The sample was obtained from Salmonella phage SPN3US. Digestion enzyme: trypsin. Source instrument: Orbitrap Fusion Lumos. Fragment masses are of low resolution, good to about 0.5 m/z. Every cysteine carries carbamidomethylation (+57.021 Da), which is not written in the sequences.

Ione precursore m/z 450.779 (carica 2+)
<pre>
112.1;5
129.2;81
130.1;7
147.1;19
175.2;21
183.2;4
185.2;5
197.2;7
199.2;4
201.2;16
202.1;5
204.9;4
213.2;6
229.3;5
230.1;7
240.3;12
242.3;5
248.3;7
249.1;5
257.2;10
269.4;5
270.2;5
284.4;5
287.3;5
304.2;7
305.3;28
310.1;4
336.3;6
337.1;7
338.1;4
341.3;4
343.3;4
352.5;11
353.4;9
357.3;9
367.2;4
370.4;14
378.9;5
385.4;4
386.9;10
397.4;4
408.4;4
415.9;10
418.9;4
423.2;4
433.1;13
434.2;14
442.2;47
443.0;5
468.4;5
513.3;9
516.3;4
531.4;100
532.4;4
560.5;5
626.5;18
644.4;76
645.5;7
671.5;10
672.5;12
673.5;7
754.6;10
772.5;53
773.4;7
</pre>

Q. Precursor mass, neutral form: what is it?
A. Using (m/z − 1.00728) × 2, the mass is 899.543 Da.

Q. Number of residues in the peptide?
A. Length: 8 residues.

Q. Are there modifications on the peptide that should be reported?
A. Negative.

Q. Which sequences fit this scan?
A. KKLPEGTK
Certainty: almost certain
Other contenders: none in contention

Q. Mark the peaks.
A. y_5 at 531.4, y_1-H2O at 129.2, y_6 at 644.4, y_7 at 772.5, precursor-H2O++ at 442.2, y_3 at 305.3, y_1 at 147.1, y_6-H2O at 626.5, y_4 at 434.2, b_3 at 370.4, b_2-NH3 at 240.3, b_3-H2O at 352.5, b_2 at 257.2, b_7 at 754.6, y_7++ at 386.9, y_5-H2O at 513.3, y_2 at 248.3, y_7 isotope at 773.4, y_6 isotope at 645.5, y_3-H2O at 287.3, a_2 at 229.3, y_5 isotope at 532.4